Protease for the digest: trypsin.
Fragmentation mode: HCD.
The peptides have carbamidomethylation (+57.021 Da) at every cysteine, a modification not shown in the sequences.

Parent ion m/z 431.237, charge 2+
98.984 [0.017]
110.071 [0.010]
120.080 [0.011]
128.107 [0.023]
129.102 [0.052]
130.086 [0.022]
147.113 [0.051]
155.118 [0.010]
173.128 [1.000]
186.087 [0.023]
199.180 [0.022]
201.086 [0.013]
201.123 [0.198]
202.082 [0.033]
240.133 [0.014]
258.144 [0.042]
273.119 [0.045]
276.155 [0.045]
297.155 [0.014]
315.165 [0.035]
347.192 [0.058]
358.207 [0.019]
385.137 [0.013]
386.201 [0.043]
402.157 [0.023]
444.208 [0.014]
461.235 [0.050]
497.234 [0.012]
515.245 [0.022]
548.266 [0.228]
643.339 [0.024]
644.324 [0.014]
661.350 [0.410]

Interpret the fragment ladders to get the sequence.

With a charge of 2+, the precursor at m/z 431.237 amounts to 860.459 Da as a neutral molecule.

Start at 19.018 (water plus a proton) and follow the y series from the C-terminus:
y1 147.113: +128.095 = K
y2 276.155: +129.042 = E
y3 347.192: +71.037 = A
y4 461.235: +114.043 = N
y5 548.266: +87.031 = S
y6 661.350: +113.084 = L/I
Delta (MH+ - last y): 200.12 = a mass that would fit L/I + S, or T + V

So far the sequence reads <200.12>LSNAEK, with masses in place of the unread parts. Leu and Ile weigh the same, so both are written L.

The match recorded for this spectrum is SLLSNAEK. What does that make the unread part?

SL accounts for the 200.12 gap (calc. 200.116).
Its calculated mass is 860.460 Da, and the precursor gives 860.459.

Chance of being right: 99%
Marked peaks: 147.113: y1 | 276.155: y2 | 347.192: y3 | 461.235: y4 | 548.266: y5 | 661.350: y6 | 201.123: b2 | 129.102: y1-H2O | 130.086: y1-NH3 | 258.144: y2-H2O | 444.208: y4-NH3 | 643.339: y6-H2O | 644.324: y6-NH3 | 173.128: a2 | 186.087: NA internal | 201.086: AE internal | 202.082: SN internal | 273.119: SNA internal | 297.155: LSN-H2O internal | 315.165: LSN internal | 386.201: LSNA internal